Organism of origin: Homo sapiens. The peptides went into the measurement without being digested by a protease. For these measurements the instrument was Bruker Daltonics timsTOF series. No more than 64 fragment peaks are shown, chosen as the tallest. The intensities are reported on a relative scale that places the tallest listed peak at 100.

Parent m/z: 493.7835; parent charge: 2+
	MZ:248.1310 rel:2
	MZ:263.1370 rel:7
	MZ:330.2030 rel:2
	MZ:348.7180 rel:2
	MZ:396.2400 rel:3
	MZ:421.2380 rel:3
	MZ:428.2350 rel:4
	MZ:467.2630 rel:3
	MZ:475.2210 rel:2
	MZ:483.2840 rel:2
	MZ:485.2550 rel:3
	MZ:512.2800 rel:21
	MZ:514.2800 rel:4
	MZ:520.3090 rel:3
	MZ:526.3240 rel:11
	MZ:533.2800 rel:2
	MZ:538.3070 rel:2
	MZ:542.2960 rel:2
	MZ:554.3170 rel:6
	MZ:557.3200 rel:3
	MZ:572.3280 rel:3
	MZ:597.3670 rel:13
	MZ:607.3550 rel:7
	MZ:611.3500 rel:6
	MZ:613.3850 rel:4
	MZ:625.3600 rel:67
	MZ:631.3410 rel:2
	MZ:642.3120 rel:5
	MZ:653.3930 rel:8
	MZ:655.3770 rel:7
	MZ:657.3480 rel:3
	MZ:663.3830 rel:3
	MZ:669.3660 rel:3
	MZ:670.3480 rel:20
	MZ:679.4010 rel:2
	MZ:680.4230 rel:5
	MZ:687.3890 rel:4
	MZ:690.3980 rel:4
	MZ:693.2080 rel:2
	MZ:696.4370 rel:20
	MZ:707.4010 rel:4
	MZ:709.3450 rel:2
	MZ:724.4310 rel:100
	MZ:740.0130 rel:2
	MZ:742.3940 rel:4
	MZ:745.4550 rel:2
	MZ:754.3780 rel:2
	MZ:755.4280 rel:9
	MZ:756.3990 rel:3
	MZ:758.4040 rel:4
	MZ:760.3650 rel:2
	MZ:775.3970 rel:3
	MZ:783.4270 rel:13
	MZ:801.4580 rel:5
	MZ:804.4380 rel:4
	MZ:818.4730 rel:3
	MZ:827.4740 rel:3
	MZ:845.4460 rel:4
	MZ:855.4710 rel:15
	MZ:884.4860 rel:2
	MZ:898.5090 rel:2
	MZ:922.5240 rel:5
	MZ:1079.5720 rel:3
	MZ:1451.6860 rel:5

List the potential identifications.
APKSQIVML, firm, 99%

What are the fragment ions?
b7 724.4310; b6 625.3600; b5 512.2800; a7 696.4370; b8 855.4710; a6 597.3670; internal-PKSQIV 653.3930; b6-H2O 607.3550; y2 263.1370; internal-PKSQI 554.3170; y7-NH3 801.4580; b8++ 428.2350; b7-NH3 707.4010; y7 818.4730; a8 827.4740; y8-NH3 898.5090; b5-NH3++ 248.1310

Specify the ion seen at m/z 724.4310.
The peak at m/z 724.4310 is assigned to b7, which represents the first 7 residues (APKSQIV), charge 1+.